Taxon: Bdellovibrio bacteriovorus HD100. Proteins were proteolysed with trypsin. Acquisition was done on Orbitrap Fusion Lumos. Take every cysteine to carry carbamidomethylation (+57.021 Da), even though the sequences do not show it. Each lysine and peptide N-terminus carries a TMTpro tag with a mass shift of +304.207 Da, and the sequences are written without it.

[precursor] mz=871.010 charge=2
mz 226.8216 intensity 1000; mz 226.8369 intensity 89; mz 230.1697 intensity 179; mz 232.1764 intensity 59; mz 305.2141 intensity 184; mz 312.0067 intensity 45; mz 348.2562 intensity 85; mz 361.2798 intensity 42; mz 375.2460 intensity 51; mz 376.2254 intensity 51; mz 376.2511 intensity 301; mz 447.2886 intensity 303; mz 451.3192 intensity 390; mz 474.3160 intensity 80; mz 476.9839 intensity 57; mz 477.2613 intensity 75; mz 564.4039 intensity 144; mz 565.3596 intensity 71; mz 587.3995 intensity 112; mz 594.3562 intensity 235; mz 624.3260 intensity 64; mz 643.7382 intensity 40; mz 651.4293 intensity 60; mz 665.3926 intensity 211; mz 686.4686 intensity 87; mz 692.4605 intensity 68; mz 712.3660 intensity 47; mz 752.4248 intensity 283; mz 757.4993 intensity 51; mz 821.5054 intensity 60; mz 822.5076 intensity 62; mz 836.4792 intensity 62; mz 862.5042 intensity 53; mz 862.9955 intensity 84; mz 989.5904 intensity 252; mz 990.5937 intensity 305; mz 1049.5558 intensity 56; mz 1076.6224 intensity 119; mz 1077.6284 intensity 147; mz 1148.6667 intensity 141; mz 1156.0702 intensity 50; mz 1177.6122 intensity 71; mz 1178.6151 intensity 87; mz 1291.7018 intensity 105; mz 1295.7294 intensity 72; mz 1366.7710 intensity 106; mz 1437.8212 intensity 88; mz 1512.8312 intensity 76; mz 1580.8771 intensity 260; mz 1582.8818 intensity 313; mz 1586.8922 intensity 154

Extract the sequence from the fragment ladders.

The precursor ion at m/z 871.010 carries charge 2+, so its neutral mass is 1740.005 Da.

y ladder as read from the C-terminus, with water plus a proton (19.018) as the base:
y1 451.3192: +432.3014 = K(+304.21)
y2 564.4039: +113.0847 = L/I
y3 692.4605: +128.0566 = Q
y4 821.5054: +129.0449 = E
y6 989.5904: +168.0850 = a gap that could be A + P
y7 1076.6224: +87.0320 = S
How far from the last y ion to MH+? 664.39 = a gap of unknown composition

The b ions, taken from the N-terminus, build up from a proton (1.007):
b1 376.2511: +375.2438 = A with the terminal +304.21
b2 447.2886: +71.0375 = A
b3 594.3562: +147.0676 = F
b4 665.3926: +71.0364 = A
b5 752.4248: +87.0322 = S
b 1049.5558: +297.1310 = a gap of unknown composition
b 1177.6122: +128.0564 = Q
Step from the final b ion to the whole peptide (MH+ - H2O): 545.39 = a gap that could be K(+304.21) + L/I

Sequence with mass gaps: AAFAS{168.0850}EQLK. Mass does not tell L from I, so L stands for either.

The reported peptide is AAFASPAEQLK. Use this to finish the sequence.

168.0850 = PA (calculated 168.090)
The whole peptide comes to 1740.007 Da, against 1740.005 measured.

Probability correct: 99%
Fragment matches: {"451.32": "y1", "990.59": "y6 isotope", "447.29": "b2", "376.25": "b1", "752.42": "b5", "989.59": "y6", "594.36": "b3", "665.39": "b4", "305.21": "whole tag", "1077.63": "y7 isotope", "564.40": "y2", "1076.62": "y7", "1178.62": "b9 isotope", "348.26": "a1", "1177.61": "b9", "692.46": "y3", "822.51": "y4 isotope", "821.51": "y4", "1049.56": "b8", "862.50": "precursor-NH3++"}